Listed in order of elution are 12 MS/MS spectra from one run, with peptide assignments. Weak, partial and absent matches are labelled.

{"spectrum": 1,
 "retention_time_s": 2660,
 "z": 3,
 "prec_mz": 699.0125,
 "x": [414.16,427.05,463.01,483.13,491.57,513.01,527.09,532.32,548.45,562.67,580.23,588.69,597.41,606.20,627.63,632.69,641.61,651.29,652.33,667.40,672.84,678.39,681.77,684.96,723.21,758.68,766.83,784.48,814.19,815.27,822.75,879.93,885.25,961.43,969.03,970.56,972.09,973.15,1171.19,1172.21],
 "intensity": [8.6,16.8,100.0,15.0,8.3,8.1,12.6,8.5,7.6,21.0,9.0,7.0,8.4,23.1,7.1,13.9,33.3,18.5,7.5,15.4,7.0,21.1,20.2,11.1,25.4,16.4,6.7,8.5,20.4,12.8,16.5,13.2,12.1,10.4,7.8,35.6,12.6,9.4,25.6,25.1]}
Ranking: {"[+229.1629]-YRPYDGAASAYAQNYR": 0.99}
Explained peaks:
ion	m/z
b5++	463.01
y10-H2O++	548.45
y4	580.23
b9++	606.20
b10++	641.61
y5	651.29
y5 M+1	652.33
b11++	723.21
b12++	758.68
y6	814.19
y6 M+1	815.27
b13++	822.75
y7	885.25
b15++	961.43
y8	972.09
y8 M+1	973.15
y11	1171.19

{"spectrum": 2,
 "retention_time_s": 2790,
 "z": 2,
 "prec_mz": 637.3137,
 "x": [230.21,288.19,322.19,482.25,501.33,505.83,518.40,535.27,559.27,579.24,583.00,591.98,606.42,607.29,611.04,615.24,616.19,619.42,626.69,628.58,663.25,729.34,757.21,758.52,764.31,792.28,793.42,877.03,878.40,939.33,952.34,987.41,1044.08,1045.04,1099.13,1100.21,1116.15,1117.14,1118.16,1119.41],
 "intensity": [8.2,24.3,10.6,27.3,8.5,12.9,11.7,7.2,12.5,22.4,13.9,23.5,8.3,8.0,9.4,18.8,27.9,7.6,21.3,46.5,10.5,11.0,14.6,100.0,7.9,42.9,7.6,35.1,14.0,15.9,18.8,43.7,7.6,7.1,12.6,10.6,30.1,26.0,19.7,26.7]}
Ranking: {"[+229.1629]-GTFQEFC[+57.0215]R": 0.99}
Explained peaks:
ion	m/z
y3	482.25
b3	535.27
y4	611.04
prec-H2O++	628.58
b4	663.25
a5	764.31
b5	792.28
b5 M+1	793.42
b6	939.33
y7	987.41

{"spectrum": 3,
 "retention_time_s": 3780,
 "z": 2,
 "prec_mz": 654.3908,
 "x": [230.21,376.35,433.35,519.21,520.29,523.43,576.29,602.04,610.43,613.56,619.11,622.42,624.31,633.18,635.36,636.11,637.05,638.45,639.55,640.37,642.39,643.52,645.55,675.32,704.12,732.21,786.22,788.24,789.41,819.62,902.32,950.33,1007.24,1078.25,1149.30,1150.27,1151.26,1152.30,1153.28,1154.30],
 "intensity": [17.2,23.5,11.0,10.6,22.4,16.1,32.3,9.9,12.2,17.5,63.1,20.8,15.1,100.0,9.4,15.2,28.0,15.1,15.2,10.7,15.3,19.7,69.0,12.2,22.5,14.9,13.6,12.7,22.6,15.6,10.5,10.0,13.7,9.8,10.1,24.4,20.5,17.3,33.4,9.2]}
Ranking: {"[+229.1629]-ASMGVLSGK[+229.1629]": 0.99}
Explained peaks:
ion	m/z
y1	376.35
y2	433.35
b3	519.21
y3	520.29
b4	576.29
y4	633.18
prec-H2O++	645.55
b5	675.32
y5	732.21
b6	788.24
y6	789.41

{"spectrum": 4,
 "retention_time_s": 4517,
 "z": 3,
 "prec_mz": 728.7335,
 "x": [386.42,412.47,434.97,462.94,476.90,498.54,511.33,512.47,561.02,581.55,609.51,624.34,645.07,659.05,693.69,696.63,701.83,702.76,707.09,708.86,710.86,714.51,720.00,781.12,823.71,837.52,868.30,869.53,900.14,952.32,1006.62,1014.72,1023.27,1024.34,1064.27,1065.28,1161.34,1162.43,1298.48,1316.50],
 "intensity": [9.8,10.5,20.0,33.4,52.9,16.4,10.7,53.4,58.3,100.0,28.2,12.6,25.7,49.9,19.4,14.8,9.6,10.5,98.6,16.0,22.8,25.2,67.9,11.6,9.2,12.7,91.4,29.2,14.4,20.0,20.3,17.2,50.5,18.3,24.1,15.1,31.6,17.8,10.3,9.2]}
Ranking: {"[+229.1629]-RPPENEAPPVPFLHAQR": 0.99}
Explained peaks:
ion	m/z
b5++	412.47
b6++	476.90
b7++	512.47
b8++	561.02
y10++	581.55
b9++	609.51
b10++	659.05
b11++	707.09
b12++	781.12
b13++	837.52
y7	868.30
y16++	900.14
b6	952.32
b7	1023.27
b7 M+1	1024.34
y9	1064.27
y9 M+1	1065.28
y10	1161.34
y10 M+1	1162.43
b10-H2O	1298.48
b10	1316.50

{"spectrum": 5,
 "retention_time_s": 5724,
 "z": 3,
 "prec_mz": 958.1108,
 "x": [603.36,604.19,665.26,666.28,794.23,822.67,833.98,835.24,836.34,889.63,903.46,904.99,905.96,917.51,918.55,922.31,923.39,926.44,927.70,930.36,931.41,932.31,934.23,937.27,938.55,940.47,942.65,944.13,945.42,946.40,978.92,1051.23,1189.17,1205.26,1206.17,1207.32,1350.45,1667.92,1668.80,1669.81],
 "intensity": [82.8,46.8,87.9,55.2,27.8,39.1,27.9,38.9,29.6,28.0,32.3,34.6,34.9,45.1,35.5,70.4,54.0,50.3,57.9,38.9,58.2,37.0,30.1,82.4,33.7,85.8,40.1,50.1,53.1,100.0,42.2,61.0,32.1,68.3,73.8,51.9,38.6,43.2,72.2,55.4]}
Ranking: {"[+229.1629]-GNFESASGPLC[+57.0215]GFNPGPC[+57.0215]EPGAQHR": 0.90}
Explained peaks:
ion	m/z
y11++	603.36
y6	665.26
y7	794.23
y15-NH3++ or b14++	833.98
b6	835.24
y16-H2O++	889.63
b7	922.31
y9	1051.23
y11	1205.26

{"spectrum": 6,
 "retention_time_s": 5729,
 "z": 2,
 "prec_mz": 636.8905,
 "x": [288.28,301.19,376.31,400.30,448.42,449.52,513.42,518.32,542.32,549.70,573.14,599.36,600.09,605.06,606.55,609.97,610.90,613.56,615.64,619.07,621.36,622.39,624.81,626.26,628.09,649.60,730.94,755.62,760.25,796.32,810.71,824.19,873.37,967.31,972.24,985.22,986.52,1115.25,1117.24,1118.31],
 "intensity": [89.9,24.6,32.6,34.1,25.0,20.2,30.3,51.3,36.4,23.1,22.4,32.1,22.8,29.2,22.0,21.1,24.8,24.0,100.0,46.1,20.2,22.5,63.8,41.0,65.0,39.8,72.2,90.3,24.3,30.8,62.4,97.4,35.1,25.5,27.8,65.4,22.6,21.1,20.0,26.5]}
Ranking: {"[+229.1629]-AVILETELR": 0.99}
Explained peaks:
ion	m/z
y2	288.28
b1	301.19
b2	400.30
b3	513.42
y4	518.32
prec-H2O++	628.09
b5	755.62
y6	760.25
y7	873.37

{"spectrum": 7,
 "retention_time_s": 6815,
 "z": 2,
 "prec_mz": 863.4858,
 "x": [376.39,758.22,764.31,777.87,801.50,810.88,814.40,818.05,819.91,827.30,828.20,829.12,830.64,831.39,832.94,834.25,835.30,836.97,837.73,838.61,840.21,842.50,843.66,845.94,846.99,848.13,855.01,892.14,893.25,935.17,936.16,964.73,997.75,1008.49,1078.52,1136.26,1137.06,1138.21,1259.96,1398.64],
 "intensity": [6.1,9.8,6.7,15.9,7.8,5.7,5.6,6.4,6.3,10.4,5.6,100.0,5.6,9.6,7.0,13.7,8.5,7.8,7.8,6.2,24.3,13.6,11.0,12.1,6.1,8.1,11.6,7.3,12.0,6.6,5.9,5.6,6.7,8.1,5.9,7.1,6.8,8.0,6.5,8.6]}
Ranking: {"[+229.1629]-VFITSDLC[+57.0215]GQK[+229.1629]": 0.60, "[+229.1629]-EAMSNK[+229.1629]AC[+57.0215]K[+229.1629]": 0.05}
More than one peptide fits the precursor and some of the fragments.
Explained peaks (first sequence):
ion	m/z
y5	834.25
y5 M+1	835.30
b6	892.14

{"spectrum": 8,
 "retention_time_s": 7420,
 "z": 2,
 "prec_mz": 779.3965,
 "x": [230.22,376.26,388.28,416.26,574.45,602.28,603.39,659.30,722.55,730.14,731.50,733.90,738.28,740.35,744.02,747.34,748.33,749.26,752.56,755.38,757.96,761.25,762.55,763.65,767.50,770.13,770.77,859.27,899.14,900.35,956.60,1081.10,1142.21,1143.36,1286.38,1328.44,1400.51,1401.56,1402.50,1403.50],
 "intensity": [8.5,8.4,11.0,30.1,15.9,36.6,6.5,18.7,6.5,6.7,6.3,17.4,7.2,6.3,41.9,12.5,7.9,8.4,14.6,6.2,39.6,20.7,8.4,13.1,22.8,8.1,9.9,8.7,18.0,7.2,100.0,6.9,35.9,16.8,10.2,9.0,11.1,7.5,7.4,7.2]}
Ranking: {"[+229.1629]-WWPAEIC[+57.0215]NPR": 0.99}
Explained peaks:
ion	m/z
a1	388.28
b1	416.26
a2	574.45
b2	602.28
b2 M+1	603.39
y5	659.30
b4-H2O	752.56
y7	859.27
y8	956.60
y9	1142.21
y9 M+1	1143.36
b8	1286.38

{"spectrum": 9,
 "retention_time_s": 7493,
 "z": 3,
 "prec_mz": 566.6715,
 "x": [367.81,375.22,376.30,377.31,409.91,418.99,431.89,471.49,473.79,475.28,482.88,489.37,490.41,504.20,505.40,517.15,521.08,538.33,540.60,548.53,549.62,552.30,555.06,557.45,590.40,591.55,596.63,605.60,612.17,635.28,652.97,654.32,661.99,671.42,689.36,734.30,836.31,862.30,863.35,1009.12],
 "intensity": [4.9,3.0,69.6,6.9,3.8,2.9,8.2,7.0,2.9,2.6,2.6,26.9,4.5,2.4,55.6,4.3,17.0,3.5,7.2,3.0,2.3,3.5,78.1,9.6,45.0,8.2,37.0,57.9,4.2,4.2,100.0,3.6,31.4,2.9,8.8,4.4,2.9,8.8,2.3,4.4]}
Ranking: {"[+229.1629]-NYQVQFVTLK[+229.1629]": 0.99}
Explained peaks:
ion	m/z
y1	376.30
y1 M+1	377.31
y5++	418.99
b5++	431.89
y6++	482.88
y2	489.37
y2 M+1	490.41
b6++	505.40
b7++	555.06
y3	590.40
y3 M+1	591.55
y8++	596.63
b8++	605.60
b3	635.28
b9-H2O++	652.97
b9++	661.99
y4-H2O	671.42
y4	689.36
b4	734.30
b5	862.30
b5 M+1	863.35

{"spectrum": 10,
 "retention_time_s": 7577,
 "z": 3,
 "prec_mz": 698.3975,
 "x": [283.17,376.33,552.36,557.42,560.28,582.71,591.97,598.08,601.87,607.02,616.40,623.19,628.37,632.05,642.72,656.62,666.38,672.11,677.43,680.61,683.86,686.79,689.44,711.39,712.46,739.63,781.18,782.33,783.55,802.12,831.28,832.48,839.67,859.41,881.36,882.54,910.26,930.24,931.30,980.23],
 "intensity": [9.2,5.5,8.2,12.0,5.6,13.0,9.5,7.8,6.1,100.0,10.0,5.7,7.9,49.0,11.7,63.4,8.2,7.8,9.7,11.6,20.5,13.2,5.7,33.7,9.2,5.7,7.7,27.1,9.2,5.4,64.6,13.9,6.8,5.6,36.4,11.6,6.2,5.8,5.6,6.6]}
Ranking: {"[+229.1629]-ELC[+57.0215]AQPGQVVAPGAVLVR": 0.90}
Explained peaks:
ion	m/z
y5 or b8++	557.42
b9++	607.02
y13++ or b3	632.05
b10++	656.62
y7	711.39
y7 M+1	712.46
y8	782.33
b5	831.28
y9	881.36
y9 M+1	882.54

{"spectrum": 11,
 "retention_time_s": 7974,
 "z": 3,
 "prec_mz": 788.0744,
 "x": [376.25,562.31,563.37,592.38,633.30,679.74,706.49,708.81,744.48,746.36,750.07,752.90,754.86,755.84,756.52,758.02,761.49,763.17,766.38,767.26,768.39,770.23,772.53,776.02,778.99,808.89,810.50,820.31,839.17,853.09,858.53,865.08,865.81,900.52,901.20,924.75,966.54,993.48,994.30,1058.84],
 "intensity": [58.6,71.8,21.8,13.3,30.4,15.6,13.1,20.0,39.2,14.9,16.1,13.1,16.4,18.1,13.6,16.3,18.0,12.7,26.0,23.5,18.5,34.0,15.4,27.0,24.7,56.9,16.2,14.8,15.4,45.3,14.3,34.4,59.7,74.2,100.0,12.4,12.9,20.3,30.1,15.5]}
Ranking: {"[+229.1629]-WVQGNTDEAQEELAWK[+229.1629]": 0.90}
Explained peaks:
ion	m/z
y1	376.25
y2	562.31
y2 M+1	563.37
y3	633.30
b10++	679.74
b11++	744.48
y4	746.36
b12++	808.89
y5-NH3	858.53
b13++	865.81
b14++	901.20
y14++	924.75
b15++	994.30

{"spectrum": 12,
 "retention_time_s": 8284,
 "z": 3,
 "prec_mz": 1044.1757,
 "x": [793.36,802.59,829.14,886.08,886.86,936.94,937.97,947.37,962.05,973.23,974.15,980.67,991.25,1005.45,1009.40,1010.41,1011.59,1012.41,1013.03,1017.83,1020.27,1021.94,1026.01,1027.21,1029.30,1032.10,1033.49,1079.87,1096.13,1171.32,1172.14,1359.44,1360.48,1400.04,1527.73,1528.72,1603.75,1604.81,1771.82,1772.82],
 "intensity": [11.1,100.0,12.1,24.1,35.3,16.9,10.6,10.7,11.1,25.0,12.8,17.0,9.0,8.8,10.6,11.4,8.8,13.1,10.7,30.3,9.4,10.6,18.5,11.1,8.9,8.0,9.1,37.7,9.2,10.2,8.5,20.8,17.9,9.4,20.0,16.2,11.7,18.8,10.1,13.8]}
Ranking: {"[+229.1629]-AEAEAGAGSPTSTPAPPEALSSEMSELSAR": 0.90}
Explained peaks:
ion	m/z
y7	793.36
y15++	802.59
y17++	886.86
y18++	936.94
b9	973.23
b9 M+1	974.15
y19++	980.67
y9-H2O	991.25
y9	1009.40
b20++	1017.83
y20-H2O++	1021.94
y21++	1079.87
b22-H2O++ or y10	1096.13
b11	1171.32
b11 M+1	1172.14
b13	1359.44
b13 M+1	1360.48
b27++	1400.04
b15	1527.73
b15 M+1	1528.72
y15	1603.75
y17	1771.82

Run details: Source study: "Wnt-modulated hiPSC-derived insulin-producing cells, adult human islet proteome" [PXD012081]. Species of origin: Homo sapiens. Conditions of this sample: run type: fraction series; material: hiPSC-derived pancreatic endocrine cells and adult pancreatic islets (mixed in TMT pool); extract: basic pH reversed-phase peptide fraction. Protein digestion was performed with trypsin. Acquired on Orbitrap Fusion with CID. MS2 resolution: low (0.5 m/z tolerance).